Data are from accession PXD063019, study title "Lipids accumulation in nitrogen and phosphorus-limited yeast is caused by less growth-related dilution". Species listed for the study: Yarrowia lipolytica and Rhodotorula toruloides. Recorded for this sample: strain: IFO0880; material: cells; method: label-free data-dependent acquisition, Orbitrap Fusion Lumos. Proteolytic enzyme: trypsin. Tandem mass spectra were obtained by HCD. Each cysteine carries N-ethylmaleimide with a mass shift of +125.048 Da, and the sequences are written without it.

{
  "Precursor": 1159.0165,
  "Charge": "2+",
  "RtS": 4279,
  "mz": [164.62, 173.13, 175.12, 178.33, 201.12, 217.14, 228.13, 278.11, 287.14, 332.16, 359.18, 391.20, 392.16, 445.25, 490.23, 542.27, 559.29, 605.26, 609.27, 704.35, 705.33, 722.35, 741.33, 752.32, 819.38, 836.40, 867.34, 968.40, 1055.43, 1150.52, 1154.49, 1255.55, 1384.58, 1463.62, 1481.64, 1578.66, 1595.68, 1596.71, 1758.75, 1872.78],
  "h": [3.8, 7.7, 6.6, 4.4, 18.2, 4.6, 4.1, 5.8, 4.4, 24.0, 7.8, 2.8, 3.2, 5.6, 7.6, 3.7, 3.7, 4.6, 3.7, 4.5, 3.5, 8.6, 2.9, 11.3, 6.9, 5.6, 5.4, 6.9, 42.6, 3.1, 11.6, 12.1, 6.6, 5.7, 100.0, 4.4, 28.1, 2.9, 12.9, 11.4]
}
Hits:
1. TVMINYNPETVSTDFDEADR | secure, 99%
PTMs: none | Theoretical neutral mass: 2316.0216 Da | Share of listed intensity explained: 94% | Backbone bonds with an ion: 16 of 19 | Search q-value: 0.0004
Ions assigned: 1481.64 y13 | 1055.43 y9 | 1595.68 y14 | 332.16 b3 | 201.12 b2 | 1758.75 y15 | 1255.55 y11 | 1154.49 y10 | 1872.78 y16 | 752.32 y6 | 722.35 b6 | 359.18 internal-MIN | 173.13 a2 | 490.23 y4 | 819.38 b7-NH3 | 968.40 y8 | 1384.58 y12 | 175.12 y1 | 278.11 internal-NY | 1463.62 y13-H2O | 445.25 b4 | 836.40 b7 | 867.34 y7 | 605.26 y5 | 704.35 b6-H2O | 1578.66 y14-NH3 | 228.13 internal-IN | 542.27 b5-NH3 | 559.29 b5 | 705.33 b6-NH3 | 392.16 internal-NYN | 741.33 y13++ | 391.20 internal-INY